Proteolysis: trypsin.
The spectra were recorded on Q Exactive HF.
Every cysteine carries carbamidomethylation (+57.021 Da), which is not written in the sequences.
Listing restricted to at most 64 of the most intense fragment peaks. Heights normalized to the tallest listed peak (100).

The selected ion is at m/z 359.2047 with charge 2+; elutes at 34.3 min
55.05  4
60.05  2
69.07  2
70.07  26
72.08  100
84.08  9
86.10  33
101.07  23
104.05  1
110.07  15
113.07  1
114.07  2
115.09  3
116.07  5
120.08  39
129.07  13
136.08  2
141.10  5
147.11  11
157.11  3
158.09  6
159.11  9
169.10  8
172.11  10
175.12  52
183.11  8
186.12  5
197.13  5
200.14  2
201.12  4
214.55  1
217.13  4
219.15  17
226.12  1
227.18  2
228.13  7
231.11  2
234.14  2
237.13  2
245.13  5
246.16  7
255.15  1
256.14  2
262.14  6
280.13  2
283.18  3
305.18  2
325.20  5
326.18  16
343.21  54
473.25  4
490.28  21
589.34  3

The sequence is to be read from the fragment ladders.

The 2+ precursor at m/z 359.2047 corresponds to a neutral mass of 716.395 Da.

y-ion series, C-terminus onward, starting at 19.018 (water plus a proton):
y1 175.12: +156.10 = R
y2 246.16: +71.04 = A
y3 343.21: +97.05 = P
y4 490.28: +147.07 = F
y5 589.34: +99.06 = V
Delta (MH+ - last y): 128.06 = perhaps Q, or A + G (order unknown)

The b ladder begins at 1.007 (a proton) and is read from the N-terminus:
b? 129.07: +128.06 = perhaps Q, or A + G (order unknown)
b? 228.13: +99.06 = V

From these steps alone: [128.06 Da]VFPAR.

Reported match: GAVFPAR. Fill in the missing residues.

128.06 Da is GA, whose residues add up to 128.059.
Peptide mass: 716.397 Da (calculated).

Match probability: 0.99
Fragment assignments:
72.08 V immonium
343.21 y3
175.12 y1
120.08 F immonium
70.07 P immonium
101.07 a2
490.28 y4
326.18 y3-NH3
129.07 b2
169.10 PA internal
228.13 b3
246.16 y2
158.09 y1-NH3
141.10 PA-CO internal
325.20 y3-H2O
245.13 FP internal
473.25 y4-NH3
217.13 FP-CO internal
589.34 y5
157.11 y1-H2O
200.14 a3